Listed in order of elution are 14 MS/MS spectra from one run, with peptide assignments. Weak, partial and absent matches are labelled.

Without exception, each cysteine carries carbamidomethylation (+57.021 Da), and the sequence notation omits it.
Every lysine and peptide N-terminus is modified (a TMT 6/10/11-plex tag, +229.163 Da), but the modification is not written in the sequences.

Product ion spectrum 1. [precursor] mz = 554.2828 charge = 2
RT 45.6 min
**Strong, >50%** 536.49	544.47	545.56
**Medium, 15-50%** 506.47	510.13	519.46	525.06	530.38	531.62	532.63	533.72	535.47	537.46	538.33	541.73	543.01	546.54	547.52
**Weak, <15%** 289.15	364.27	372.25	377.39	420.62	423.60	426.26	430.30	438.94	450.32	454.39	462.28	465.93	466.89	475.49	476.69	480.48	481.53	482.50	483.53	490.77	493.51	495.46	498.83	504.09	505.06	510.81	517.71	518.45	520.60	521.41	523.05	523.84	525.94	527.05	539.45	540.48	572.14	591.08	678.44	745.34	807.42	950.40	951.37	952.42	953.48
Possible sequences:
1. AENSNTSR (fairly high)
Monoisotopic mass: 1106.5519 Da
Share of listed intensity explained: 20%
Cleavages seen: 4 of 7
Interpreted peaks: 545.56: precursor-H2O^2; 544.47: b3; 430.30: b2; 678.44: y6; 807.42: y7; 745.34: b5

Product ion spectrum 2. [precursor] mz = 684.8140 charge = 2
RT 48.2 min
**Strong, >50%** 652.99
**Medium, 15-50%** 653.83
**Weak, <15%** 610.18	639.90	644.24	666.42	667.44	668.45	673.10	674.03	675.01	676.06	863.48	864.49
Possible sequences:
1. M[Oxidation]EAGGGAQSCR (low)
Interpreted peaks: 676.06: precursor-H2O^2

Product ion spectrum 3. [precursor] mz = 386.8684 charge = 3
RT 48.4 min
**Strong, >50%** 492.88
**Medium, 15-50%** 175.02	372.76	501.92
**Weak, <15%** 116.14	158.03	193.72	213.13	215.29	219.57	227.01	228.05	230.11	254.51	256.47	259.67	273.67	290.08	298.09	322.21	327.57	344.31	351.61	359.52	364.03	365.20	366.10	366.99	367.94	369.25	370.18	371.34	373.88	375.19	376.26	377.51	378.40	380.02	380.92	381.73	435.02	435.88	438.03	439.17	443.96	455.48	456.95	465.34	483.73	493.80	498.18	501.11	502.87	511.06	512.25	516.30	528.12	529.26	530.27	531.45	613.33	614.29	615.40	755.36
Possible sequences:
1. RCPEPDR (high)
Monoisotopic mass: 1157.5814 Da
Share of listed intensity explained: 48%
Cleavages seen: 3 of 6
Interpreted peaks: 492.88: b6^2; 175.02: y1; 273.67: b2^2; 529.26: b2-NH3; 380.92: precursor-H2O^3; 613.33: y5; 369.25: y3-H2O; 530.27: b2-NH3 iso1; 614.29: y5 iso1; 322.21: b3^2

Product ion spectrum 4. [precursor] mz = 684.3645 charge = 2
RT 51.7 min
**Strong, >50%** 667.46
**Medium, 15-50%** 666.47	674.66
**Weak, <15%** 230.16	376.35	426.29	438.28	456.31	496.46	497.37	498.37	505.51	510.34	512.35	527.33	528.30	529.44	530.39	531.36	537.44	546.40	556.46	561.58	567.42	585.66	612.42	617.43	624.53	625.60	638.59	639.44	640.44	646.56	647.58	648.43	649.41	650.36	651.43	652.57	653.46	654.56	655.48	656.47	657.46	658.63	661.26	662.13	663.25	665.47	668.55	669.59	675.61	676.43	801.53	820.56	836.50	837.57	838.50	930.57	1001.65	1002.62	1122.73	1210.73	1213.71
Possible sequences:
1. HAEAIGNAEAR (fairly high)
Monoisotopic mass: 1366.7156 Da
Share of listed intensity explained: 6%
Cleavages seen: 4 of 10
Interpreted peaks: 376.35: b5^2; 497.37: b8^2; 638.59: b4; 1001.65: y10; 1002.62: y10 iso1

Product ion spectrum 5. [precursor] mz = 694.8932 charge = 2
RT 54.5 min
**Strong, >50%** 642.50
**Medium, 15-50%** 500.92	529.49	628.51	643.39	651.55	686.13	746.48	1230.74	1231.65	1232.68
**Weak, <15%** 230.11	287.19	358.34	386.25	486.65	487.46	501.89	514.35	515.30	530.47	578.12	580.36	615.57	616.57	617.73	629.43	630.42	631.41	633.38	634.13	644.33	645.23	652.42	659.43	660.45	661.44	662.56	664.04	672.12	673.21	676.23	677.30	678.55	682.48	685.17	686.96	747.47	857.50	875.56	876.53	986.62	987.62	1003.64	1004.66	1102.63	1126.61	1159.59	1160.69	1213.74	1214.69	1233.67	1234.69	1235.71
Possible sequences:
1. GVQEKGPES (high)
Monoisotopic mass: 1387.7713 Da
Share of listed intensity explained: 44%
Cleavages seen: 7 of 8
Interpreted peaks: 642.50: b8^2; 686.13: precursor-H2O^2; 500.92: b5^2; 746.48: y5; 529.49: b6^2; 514.35: b3; 386.25: b2; 1003.64: y7; 986.62: y7-NH3; 747.47: y5 iso1; 875.56: y6; 287.19: b1; 358.34: a2; 515.30: b3 iso1; 1102.63: y8; 857.50: y6-H2O; 876.53: y6 iso1; 987.62: y7-NH3 iso1; 1004.66: y7 iso1

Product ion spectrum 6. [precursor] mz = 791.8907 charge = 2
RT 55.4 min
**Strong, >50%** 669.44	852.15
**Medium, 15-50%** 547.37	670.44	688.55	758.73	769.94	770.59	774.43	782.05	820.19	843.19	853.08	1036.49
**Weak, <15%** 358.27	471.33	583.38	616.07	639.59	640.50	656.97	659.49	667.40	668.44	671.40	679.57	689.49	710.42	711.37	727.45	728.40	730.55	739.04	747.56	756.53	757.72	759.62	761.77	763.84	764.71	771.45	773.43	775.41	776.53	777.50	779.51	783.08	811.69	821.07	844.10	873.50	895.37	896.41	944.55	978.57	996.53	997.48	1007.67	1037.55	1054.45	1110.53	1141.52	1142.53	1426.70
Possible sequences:
1. TTDYYAPTHER (fairly high)
Monoisotopic mass: 1581.7626 Da
Share of listed intensity explained: 8%
Cleavages seen: 3 of 10
Interpreted peaks: 547.37: b3; 1036.49: y8; 640.50: b9^2; 639.59: y5; 1037.55: y8 iso1; 944.55: b6

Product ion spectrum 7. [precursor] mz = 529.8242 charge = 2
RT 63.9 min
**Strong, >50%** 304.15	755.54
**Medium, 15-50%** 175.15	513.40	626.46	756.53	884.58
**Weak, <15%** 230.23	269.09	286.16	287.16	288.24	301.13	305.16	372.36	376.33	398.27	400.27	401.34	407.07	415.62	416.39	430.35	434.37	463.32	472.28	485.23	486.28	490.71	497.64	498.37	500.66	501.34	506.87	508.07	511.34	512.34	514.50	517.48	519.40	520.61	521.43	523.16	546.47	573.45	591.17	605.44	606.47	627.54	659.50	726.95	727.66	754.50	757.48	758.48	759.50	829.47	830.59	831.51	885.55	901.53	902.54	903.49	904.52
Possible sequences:
1. AVILEER (high)
Monoisotopic mass: 1057.6334 Da
Share of listed intensity explained: 59%
Cleavages seen: 6 of 6
Interpreted peaks: 755.54: b5; 304.15: y2; 756.53: b5 iso1; 513.40: b3; 626.46: b4; 884.58: b6; 175.15: y1; 400.27: b2; 514.50: b3 iso1; 301.13: b1; 287.16: y2-NH3; 885.55: b6 iso1; 659.50: y5; 758.48: y6; 372.36: a2; 759.50: y6 iso1; 627.54: b4 iso1; 286.16: y2-H2O; 401.34: b2 iso1

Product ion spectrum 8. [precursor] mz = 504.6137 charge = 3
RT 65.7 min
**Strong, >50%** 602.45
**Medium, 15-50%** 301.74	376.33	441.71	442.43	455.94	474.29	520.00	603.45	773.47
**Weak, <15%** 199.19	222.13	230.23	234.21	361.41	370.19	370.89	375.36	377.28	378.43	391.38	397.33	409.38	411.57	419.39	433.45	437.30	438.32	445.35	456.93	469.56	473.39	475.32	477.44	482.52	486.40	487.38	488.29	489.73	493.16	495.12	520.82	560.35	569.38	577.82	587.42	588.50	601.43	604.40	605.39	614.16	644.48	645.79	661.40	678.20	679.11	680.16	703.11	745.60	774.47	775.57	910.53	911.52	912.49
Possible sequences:
1. EDIWHPEK (high)
Monoisotopic mass: 1510.8186 Da
Share of listed intensity explained: 69%
Cleavages seen: 5 of 7
Interpreted peaks: 602.45: y3; 455.94: b5^2; 603.45: y3 iso1; 301.74: y3^2; 773.47: b4; 474.29: b2; 376.33: y1; 520.00: y6^2; 487.38: y2-H2O; 910.53: b5; 774.47: b4 iso1; 370.19: y4^2; 587.42: b3; 361.41: y4-H2O^2; 475.32: b2 iso1; 377.28: y1 iso1; 911.52: b5 iso1; 588.50: b3 iso1; 488.29: y2-H2O iso1

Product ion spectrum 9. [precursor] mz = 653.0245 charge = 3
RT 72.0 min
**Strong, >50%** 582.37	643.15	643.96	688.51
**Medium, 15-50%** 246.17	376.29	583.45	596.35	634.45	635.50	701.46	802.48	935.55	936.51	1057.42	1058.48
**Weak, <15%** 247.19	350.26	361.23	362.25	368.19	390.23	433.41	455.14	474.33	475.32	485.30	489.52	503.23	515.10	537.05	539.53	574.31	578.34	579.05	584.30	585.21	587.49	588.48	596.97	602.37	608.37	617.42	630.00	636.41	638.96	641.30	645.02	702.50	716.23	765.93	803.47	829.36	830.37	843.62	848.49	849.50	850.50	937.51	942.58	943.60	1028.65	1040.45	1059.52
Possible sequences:
1. SATELAPEYLAPPVNR (fairly high)
Monoisotopic mass: 1956.0519 Da
Share of listed intensity explained: 38%
Cleavages seen: 6 of 15
Interpreted peaks: 688.51: b11^2; 582.37: y5; 802.48: b6; 596.35: b9^2; 1058.48: y9; 583.45: y5 iso1; 578.34: y10^2; 1059.52: y9 iso1; 803.47: b6 iso1; 587.49: b9-H2O^2; 1028.65: b8; 485.30: y4

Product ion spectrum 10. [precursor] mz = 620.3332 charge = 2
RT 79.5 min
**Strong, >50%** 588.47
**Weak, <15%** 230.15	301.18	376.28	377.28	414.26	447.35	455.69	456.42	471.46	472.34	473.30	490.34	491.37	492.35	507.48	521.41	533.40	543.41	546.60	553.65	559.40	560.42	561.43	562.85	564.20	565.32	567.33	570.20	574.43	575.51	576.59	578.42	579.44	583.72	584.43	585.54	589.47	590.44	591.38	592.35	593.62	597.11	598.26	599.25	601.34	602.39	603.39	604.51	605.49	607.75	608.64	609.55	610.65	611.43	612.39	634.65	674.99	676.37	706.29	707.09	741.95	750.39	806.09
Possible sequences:
1. M[Oxidation]LADLFER (fairly high)
Monoisotopic mass: 1238.6532 Da
Share of listed intensity explained: 12%
Cleavages seen: 3 of 7
Interpreted peaks: 564.20: y4; 561.43: b3; 472.34: b2-H2O; 676.37: b4; 490.34: b2; 565.32: y4 iso1; 750.39: y6; 473.30: b2-H2O iso1; 543.41: b3-H2O; 533.40: a3

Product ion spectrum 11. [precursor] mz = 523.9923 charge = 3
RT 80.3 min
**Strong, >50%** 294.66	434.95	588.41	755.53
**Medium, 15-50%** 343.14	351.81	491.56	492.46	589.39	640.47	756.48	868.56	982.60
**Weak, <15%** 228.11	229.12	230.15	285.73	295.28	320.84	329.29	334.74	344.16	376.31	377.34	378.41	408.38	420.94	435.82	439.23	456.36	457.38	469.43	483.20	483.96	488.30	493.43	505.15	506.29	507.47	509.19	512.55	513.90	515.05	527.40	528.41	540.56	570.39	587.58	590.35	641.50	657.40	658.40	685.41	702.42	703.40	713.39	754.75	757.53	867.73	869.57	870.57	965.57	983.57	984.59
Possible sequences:
1. ILAIDINPDK (high)
Monoisotopic mass: 1568.9543 Da
Share of listed intensity explained: 75%
Cleavages seen: 8 of 9
Interpreted peaks: 588.41: y3; 434.95: b6^2; 294.66: y3^2; 755.53: b5; 589.39: y3 iso1; 491.56: b7^2 or y2; 351.81: y4^2; 868.56: b6; 982.60: b7; 640.47: b4; 756.48: b5 iso1; 343.14: b1; 983.57: b7 iso1; 702.42: y4; 376.31: y1; 869.57: b6 iso1; 527.40: b3; 378.41: b5^2; 408.38: y5^2; 570.39: y3-H2O; 641.50: b4 iso1; 703.40: y4 iso1; 456.36: b2; 528.41: b3 iso1; 965.57: b7-NH3; 377.34: y1 iso1

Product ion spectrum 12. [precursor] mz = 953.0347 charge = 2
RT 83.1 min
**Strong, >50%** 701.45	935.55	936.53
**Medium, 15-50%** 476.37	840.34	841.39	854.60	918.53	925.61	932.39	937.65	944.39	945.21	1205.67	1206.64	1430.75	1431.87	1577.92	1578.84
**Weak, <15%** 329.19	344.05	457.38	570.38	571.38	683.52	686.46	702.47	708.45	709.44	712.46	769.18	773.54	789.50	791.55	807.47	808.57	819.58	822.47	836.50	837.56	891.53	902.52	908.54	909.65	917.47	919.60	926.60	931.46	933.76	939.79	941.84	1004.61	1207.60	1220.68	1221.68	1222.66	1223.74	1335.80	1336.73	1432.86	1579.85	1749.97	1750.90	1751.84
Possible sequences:
1. NILLNQTGLYEELR (high)
Monoisotopic mass: 1904.0570 Da
Share of listed intensity explained: 21%
Cleavages seen: 6 of 13
Interpreted peaks: 1205.67: y10-NH3; 944.39: precursor-H2O^2; 925.61: b6; 1206.64: y10-NH3 iso1; 570.38: b3; 1222.66: y10; 1335.80: y11; 908.54: b6-NH3; 457.38: b2; 683.52: b4; 926.60: b6 iso1; 1223.74: y10 iso1; 909.65: b6-NH3 iso1; 822.47: y6; 1336.73: y11 iso1; 344.05: b1

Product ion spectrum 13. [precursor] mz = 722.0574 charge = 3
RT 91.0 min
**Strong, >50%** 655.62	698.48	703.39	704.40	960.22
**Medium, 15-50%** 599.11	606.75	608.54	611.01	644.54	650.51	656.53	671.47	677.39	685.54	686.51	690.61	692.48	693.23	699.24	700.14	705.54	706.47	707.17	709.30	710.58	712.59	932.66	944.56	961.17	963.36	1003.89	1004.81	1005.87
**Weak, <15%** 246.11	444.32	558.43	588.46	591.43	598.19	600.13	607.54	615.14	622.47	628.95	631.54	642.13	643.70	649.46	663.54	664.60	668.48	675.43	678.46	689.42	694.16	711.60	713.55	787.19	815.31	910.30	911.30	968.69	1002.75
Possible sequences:
1. ASLSQVESLLERFNDRA (fairly high)
Monoisotopic mass: 2163.1487 Da
Share of listed intensity explained: 23%
Cleavages seen: 6 of 16
Interpreted peaks: 698.48: b5-H2O; 960.22: b15^2; 611.01: y10^2; 692.48: b16^3; 944.56: b7; 932.66: y16^2; 675.43: y11^2; 588.46: b4; 246.11: y2

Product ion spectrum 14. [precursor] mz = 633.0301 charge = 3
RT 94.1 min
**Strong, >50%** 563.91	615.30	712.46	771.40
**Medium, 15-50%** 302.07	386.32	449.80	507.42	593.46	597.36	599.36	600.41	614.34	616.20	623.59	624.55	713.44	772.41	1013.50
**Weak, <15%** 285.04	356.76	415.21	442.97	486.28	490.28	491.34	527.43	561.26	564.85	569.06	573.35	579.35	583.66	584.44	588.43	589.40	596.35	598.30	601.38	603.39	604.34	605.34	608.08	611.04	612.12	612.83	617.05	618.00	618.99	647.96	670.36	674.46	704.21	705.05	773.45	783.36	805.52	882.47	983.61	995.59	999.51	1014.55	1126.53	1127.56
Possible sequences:
1. QQLIWDLPALDSLR (high)
Monoisotopic mass: 1896.0672 Da
Share of listed intensity explained: 56%
Cleavages seen: 10 of 13
Interpreted peaks: 771.40: y7; 712.46: b4; 563.91: b7^2; 772.41: y7 iso1; 386.32: y7^2; 1013.50: b6; 599.36: b3; 593.46: y10^2; 713.44: b4 iso1; 507.42: b6^2; 449.80: b5^2; 1014.55: b6 iso1; 1126.53: b7; 490.28: y4; 603.39: y5; 584.44: y10-H2O^2; 356.76: b4^2; 1127.56: b7 iso1; 995.59: b6-H2O; 999.51: y9; 486.28: b2; 604.34: y5 iso1; 442.97: y8^2; 674.46: y6; 647.96: b9^2; 805.52: b12^2

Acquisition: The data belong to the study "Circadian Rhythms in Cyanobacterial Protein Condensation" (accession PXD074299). Species sampled: Synechococcus elongatus PCC 7942 = FACHB-805. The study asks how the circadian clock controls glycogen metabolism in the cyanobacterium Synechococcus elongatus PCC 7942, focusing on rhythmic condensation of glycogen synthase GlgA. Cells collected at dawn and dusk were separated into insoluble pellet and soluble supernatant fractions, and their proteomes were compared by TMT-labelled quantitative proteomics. Recorded for this sample: strain: PCC 7942; time: dawn; extract: soluble supernatant fraction. Digest: trypsin. Instrument = Orbitrap Fusion Lumos; fragmentation = CID. Fragments were measured at unit resolution, so match them within 0.5 m/z.